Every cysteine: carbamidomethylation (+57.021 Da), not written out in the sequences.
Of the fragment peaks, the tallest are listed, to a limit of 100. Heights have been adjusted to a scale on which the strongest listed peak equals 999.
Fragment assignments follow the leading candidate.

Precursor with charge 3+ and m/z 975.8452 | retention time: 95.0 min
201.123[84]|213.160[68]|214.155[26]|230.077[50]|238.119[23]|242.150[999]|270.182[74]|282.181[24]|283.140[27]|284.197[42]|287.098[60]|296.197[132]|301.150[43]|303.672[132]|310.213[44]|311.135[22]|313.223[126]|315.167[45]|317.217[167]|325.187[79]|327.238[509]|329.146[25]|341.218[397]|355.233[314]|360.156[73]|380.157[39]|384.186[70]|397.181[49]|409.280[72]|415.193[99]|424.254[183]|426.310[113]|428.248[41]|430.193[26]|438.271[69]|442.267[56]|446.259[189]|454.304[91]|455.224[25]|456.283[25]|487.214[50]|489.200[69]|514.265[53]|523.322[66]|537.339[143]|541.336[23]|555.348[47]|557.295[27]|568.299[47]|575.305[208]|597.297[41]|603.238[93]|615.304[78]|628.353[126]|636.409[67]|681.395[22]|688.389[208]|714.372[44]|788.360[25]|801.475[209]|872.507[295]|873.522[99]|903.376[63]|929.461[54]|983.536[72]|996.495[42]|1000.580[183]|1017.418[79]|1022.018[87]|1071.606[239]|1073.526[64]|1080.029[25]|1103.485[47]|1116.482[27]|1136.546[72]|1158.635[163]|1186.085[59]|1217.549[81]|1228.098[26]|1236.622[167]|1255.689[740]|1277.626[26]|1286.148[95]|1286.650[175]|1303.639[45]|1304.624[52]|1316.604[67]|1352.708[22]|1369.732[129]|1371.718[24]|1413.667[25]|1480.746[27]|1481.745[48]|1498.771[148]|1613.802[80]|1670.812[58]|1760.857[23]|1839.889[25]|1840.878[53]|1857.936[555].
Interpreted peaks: 317.217 is y3 +GIK; 446.259 is y4 +E; 575.305 is y5 +E; 688.389 is y6 +L; 801.475 is y7 +L; 872.507 is y8 +A; 1000.580 is y9 +Q; 1071.606 is y10 +A; 1158.635 is y11 +S; 1255.689 is y12 +P; 628.353 is y12(2+); 1369.732 is y13 +N; 1498.771 is y14 +E; 1613.802 is y15 +D; 1760.857 is y16 +F; 1857.936 is y17 +P; 929.461 is y17(2+); 1022.018 is y19(2+) +GK; 1136.546 is y21(2+) +ND; 1186.085 is y22(2+) +V; 1236.622 is y23(2+) +T; 1286.148 is y24(2+) +V; 242.150 is b3 +LGA; 355.233 is b4 +I; 454.304 is b5 +V; 555.348 is b6 +T; 714.372 is b14(2+); 1670.812 is b16 +EN; 428.248 is y4-18; 557.295 is y5-18; 983.536 is y9-17; 1352.708 is y13-17; 1480.746 is y14-18; 1481.745 is y14-17; 1839.889 is y17-18; 1840.878 is y17-17; 1228.098 is y23-17(2+); 1277.626 is y24-17(2+); 537.339 is b6-18; 636.409 is b7-18; 214.155 is a3; 327.238 is a4; 426.310 is a5; 201.123 is int. VT; 213.160 is int. IV; 230.077 is int. ND; 284.197 is int. AIV; 287.098 is int. NDG; 301.150 is int. DGK; 315.167 is int. TVN; 329.146 is int. VND; 341.218 is int. GAIV; 360.156 is int. PFD; 384.186 is int. PSAQ; 415.193 is int. NDGK; 430.193 is int. TVND; 455.224 is int. PSAQA; 489.200 is int. PFDE; 603.238 is int. PFDEN; 1286.650 is y24(2+) isotope
ID: LGAIVTVNDGKPFDENPSAQALLEEGIK (0.99)
Mods: none | Elemental formula: C129H209N33O44 | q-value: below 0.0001 | Taxon: Streptococcus mutans | Neutral mass: 2924.514 Da

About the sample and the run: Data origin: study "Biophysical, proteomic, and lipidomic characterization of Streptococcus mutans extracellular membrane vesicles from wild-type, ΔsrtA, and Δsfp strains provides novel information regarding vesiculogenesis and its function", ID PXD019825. Source species: Streptococcus mutans serotype C. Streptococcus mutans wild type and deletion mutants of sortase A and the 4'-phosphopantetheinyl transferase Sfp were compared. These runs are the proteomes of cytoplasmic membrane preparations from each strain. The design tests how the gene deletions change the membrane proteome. Conditions of this sample: material: cytoplasmic membrane; medium: Terleckyj defined medium; genotype: wild type. The enzyme used for digestion was trypsin. The data come from Q Exactive HF.